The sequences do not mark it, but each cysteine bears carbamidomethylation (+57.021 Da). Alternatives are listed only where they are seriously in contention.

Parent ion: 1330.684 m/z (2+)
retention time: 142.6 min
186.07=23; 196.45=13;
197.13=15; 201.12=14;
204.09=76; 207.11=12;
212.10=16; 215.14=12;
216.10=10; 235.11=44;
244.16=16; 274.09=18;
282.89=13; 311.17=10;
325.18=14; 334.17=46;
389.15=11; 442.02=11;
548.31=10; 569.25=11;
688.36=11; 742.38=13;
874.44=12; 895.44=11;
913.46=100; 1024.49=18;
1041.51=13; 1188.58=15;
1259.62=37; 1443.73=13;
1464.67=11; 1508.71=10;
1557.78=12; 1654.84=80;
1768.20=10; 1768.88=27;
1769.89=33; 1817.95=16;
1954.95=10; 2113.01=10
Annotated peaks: 244.16: y2, 913.46: y8, 1041.51: y9, 1188.58: y10, 1259.62: y11, 1443.73: y13, 1557.78: y14, 1654.84: y15, 1768.88: y16, 1954.95: y17, 2113.01: y19, 235.11: b2, 334.17: b3, 548.31: b5, 895.44: y8-H2O, 1024.49: y9-NH3, 688.36: b7-H2O, 874.44: b8-H2O, 207.11: a2, 197.13: internal-IT-H2O, 212.10: internal-NP, 215.14: internal-IT, 325.18: internal-PNL, 569.25: internal-PLNED, 1769.89: y16 13C
Interpretation: AYVITGTWNPNLAAFQPLNEDTPK
Est. probability: 90%
Elemental formula: C122H182N30O37
Calculated monoisotopic mass: 2659.3282 Da
Explained intensity: 70%
Protein match: RAB GTPase activating protein 1 like (RABGAP1L, A0A671V5M0)
Taxon: Sparus aurata
Precursor neutral mass: 2659.353 Da
Order not shown by the fragments: A1-Y2, I4-T5, G6-T7, L12-A13, P17-T22, P23-K24

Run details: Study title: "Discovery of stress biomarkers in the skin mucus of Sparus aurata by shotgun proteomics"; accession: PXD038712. Derived from Sparus aurata. Sample conditions: material: skin mucus; treatment: hypoxia. Protein digestion was performed with trypsin. These spectra were measured on Q Exactive.